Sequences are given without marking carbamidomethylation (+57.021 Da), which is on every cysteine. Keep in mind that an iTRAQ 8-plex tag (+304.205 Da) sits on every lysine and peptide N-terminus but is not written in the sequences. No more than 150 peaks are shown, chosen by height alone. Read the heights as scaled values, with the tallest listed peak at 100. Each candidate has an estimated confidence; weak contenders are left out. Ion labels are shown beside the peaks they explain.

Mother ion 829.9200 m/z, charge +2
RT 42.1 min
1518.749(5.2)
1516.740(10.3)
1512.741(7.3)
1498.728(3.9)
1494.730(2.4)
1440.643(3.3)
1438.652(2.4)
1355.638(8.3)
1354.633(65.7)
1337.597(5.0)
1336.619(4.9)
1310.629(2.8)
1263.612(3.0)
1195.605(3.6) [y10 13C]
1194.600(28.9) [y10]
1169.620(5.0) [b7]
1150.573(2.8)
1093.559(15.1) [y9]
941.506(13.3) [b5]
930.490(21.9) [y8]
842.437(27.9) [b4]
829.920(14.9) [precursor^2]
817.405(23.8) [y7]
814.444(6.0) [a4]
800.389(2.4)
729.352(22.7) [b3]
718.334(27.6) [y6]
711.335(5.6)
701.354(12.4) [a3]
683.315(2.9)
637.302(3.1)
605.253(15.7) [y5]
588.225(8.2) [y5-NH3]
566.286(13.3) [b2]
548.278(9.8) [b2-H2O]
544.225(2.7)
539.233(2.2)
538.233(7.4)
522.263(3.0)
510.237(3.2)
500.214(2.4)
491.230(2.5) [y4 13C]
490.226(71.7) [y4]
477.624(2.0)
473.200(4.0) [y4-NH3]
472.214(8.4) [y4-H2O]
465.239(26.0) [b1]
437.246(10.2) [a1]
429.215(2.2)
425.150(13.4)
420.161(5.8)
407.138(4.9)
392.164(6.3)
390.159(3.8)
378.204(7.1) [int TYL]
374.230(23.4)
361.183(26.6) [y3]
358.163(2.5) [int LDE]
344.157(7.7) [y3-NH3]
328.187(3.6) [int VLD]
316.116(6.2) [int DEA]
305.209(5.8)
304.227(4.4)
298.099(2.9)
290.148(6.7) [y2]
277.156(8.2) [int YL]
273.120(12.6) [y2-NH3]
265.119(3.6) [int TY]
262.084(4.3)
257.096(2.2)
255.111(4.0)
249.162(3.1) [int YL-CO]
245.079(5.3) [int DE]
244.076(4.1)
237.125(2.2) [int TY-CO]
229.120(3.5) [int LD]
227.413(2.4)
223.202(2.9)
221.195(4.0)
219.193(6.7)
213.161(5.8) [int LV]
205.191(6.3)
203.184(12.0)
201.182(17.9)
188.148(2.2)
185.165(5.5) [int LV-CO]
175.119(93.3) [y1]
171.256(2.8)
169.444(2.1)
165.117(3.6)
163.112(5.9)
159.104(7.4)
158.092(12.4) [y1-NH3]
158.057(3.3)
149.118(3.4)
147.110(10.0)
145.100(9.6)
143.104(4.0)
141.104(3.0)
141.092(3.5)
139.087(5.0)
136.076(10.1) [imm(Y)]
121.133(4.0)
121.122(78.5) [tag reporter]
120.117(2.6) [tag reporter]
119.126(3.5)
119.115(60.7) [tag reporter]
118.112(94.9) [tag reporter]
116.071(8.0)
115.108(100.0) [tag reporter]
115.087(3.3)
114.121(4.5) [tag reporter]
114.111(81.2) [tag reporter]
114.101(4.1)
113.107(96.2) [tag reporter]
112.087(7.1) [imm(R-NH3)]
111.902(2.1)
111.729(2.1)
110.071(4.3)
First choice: CTYLVLDEADR (near certain, 99%)
Theoretical neutral mass: 1657.8288 Da; Mass error: -2.0 ppm; Share of listed intensity explained: 74%; Bonds covered: 10 of 10; Protein: RNA helicase (DDX17, A0A452FIP5); Position in protein: 319-329

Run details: Species of origin: Capra hircus. Sample conditions: strain: Anhui white goat; material: ovary; itraq mix: prepubertal and pubertal ovaries. The digesting enzyme was trypsin. Acquisition was done on Q Exactive HF.